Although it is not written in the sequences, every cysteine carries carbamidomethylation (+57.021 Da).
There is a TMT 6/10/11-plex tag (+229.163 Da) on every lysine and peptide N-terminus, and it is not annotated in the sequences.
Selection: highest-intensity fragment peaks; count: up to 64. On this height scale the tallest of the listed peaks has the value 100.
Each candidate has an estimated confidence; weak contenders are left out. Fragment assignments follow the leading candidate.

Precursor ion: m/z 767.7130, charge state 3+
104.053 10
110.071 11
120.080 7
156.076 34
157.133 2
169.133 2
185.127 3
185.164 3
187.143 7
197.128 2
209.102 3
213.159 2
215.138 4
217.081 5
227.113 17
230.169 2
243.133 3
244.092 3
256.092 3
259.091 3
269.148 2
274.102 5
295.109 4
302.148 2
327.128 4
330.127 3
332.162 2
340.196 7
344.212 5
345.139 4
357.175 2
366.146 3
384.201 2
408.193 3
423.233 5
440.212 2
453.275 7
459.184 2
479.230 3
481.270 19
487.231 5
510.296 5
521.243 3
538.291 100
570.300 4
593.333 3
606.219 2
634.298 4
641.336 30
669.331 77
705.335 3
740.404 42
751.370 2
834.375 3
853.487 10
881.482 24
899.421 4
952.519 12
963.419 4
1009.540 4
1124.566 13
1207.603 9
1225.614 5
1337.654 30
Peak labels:
156.076: y1
227.113: y2
340.196: y3
487.231: y4
634.298: y5
705.335: y6
834.375: y7
963.419: y8
344.212: b1
481.270: b2
538.291: b3
669.331: b4
881.482: b6
952.519: b7
1009.540: b8
1124.566: b9
1225.614: b10
209.102: y2-H2O
423.233: y4-CH4SO
570.300: y5-CH4SO
899.421: y8-CH4SO
751.370: b5-NH3
1207.603: b10-H2O
453.275: a2
510.296: a3
641.336: a4
853.487: a6
157.133: int(IA-CO)
185.127: int(IA)
185.164: int(VI-CO)
187.143: int(TI-CO)
197.128: int(TI-H2O)
213.159: int(VI)
215.138: int(TI)
217.081: int(DT)
243.133: int(IE)
244.092: int(AGD)
256.092: int(GDT-H2O)
259.091: int(EE)
274.102: int(GDT)
295.109: int(FM[+15.9949])
330.127: int(EEA)
332.162: int(M[+15.9949]LA)
345.139: int(AGDT)
357.175: int(IAGD)
366.146: int(AFM[+15.9949])
408.193: int(FM[+15.9949]L)
479.230: int(AFM[+15.9949]L)
104.053: imm M
110.071: imm H
120.080: imm F
230.169: whole tag
Possible sequences:
1. NHGMVIAGDTIEEAFM[+15.9949]LAH 0.99
Modified residues: oxidation on M16
Molecular formula: C97[13C]4H158N25[15N]O31S2
Calculated monoisotopic mass: 2300.1132 Da
Mass error: +1.7 ppm
From protein: Class II aldolase/adducin N-terminal domain-containing protein (NEMVEDRAFT_v1g99928, A7S0I1)
Position in protein: 244-262
Taxon: Nematostella vectensis
Cleavage: one end was not made by the enzyme

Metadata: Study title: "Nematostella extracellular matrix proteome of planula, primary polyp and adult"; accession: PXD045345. The material is from Nematostella vectensis. Sample details: material: decellularized mesoglea (extracellular matrix). Digest: trypsin. Instrument: Q Exactive.